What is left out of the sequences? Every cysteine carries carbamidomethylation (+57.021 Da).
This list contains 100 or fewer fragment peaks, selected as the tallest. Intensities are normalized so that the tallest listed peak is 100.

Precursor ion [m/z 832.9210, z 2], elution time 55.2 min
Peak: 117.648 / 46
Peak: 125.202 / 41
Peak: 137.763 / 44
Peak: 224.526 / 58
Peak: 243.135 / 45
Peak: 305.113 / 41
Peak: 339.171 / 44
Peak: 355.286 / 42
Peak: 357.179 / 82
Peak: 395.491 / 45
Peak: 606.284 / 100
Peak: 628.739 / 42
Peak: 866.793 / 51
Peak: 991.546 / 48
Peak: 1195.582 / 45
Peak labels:
ion	m/z
b2	243.14
b3-H2O	339.17
b3	357.18
y5	606.28
y10	1195.58
Proposed sequence: ELNILSEM[Oxidation]LPCTTK, 90%
Modifications: oxidation on M8
Chemical formula: C70H121N17O25S2
Calculated mass: 1663.8161 Da
Explained intensity: 41%
Bond coverage: 4 of 13
From protein: GMP synthase [glutamine-hydrolyzing] (SMACR_09163, A0A8S8ZY63)
Protein's organism: Sordaria macrospora
Order taken from the database: E1-L2, L5-L9, P10-K14

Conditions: The specimen is from Sordaria macrospora. The study compares the proteomes of wild-type Sordaria macrospora sexual spores (ascospores) and vegetative mycelium to understand spore stress resistance. Three biological replicates per stage were analysed by label-free quantitative LC-MS after gel fractionation of each sample. The sample: genotype: wild type; medium: SWG medium. The proteins were cleaved with trypsin. Instrument: Q Exactive HF, HCD.